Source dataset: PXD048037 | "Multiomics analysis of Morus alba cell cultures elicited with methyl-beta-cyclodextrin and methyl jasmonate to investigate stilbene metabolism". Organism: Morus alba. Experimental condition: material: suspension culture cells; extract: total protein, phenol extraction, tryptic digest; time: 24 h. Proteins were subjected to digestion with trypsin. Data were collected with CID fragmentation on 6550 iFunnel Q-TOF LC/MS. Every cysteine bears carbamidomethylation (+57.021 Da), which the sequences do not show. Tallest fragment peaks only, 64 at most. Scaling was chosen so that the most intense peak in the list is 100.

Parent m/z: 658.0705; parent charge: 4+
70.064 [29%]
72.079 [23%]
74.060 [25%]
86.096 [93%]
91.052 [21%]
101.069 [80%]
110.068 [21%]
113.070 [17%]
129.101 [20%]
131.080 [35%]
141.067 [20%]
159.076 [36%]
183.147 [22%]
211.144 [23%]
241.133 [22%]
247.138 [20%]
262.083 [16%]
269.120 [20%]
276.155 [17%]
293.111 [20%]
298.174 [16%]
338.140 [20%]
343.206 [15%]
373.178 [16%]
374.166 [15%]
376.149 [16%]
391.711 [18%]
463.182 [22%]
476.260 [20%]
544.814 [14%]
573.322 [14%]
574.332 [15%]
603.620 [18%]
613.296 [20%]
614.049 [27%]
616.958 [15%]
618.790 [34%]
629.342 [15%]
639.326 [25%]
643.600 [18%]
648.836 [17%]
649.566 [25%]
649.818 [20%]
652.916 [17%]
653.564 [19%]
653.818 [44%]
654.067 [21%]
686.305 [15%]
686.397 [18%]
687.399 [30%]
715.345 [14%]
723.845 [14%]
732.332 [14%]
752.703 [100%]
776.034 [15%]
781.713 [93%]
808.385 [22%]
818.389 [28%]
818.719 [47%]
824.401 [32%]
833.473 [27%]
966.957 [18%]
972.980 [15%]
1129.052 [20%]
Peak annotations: imm P = 70.064, imm T = 74.060, imm L/I = 86.096, a2 = 131.080, b2-H2O = 141.067, b2 = 159.076, b3-H2O = 269.120, internal SPI = 298.174, b4 = 374.166, p-H2O⁴⁺ = 653.564, p-NH3⁴⁺ = 653.818, p-NH3⁴⁺ isotope = 654.067, y12²⁺ = 723.845, y19³⁺ = 752.703, y20³⁺ = 781.713, y21³⁺ = 824.401
Peptide: GTQSPIIKDENCLCHLATGDMLR
Chance of being right: 60%
Precursor neutral mass: 2628.253 Da